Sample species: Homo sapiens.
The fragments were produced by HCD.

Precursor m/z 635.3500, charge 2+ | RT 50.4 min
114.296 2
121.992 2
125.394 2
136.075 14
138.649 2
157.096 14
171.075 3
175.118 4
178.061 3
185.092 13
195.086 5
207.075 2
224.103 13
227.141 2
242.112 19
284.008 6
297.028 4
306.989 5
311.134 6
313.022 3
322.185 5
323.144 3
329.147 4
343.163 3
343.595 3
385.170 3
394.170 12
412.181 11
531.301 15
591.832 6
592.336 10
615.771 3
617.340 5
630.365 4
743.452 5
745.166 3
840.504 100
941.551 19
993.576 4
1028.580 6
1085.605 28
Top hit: SPGSTPLVGWLR - very high, 99%
PTMs: none | Formula: C58H92N16O16 | Monoisotopic mass: 1268.6877 Da | Mass error: -1.8 ppm | From protein: Snurportin-1 (SNUPN, O95149) | Protein positions: 267-278 | Protein's organism: Homo sapiens | Observed mass: 1268.685 Da | Order taken from the database: G9-L11
Ions assigned: 175.118 is y(1); 531.301 is y(4); 630.365 is y(5); 743.452 is y(6); 840.504 is y(7); 941.551 is y(8); 1028.580 is y(9); 1085.605 is y(10); 591.832 is y(11)^2; 185.092 is b(2); 242.112 is b(3); 329.147 is b(4); 224.103 is b(3)-H2O; 311.134 is b(4)-H2O; 412.181 is b(5)-H2O; 157.096 is a(2)